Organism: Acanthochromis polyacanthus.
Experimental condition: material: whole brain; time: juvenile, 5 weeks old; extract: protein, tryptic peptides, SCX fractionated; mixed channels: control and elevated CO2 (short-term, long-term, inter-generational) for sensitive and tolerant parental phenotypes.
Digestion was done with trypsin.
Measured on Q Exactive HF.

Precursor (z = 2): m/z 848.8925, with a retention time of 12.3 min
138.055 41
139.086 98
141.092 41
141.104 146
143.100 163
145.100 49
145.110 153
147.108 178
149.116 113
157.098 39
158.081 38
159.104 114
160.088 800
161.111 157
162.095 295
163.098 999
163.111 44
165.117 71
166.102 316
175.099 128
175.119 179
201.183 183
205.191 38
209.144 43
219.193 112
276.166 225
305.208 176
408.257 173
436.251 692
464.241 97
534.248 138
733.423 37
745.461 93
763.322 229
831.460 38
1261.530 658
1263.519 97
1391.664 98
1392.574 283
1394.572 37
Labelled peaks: y1 = 175.119; y2 = 276.166; y4 = 534.248; y6 = 763.322; y11 = 1261.530; b1 = 436.251; a1 = 408.257
Top candidate: [iTRAQ8plex]-MPANTDNDEETR - 90%
PTMs: an iTRAQ 8-plex tag on the N-terminus; Elemental formula: C60[13C]7H109N20[15N]O28S; Error: +1.6 ppm; Share of listed intensity explained: 30%; Bonds covered: 5 of 11; Source protein: Regulator of microtubule dynamics protein 3 (A0A3Q1FNS5); Protein positions: 471-482; Taxon: Acanthochromis polyacanthus; Observed mass: 1695.770 Da; Residues whose order the peaks leave open: P2-D6, N7-D8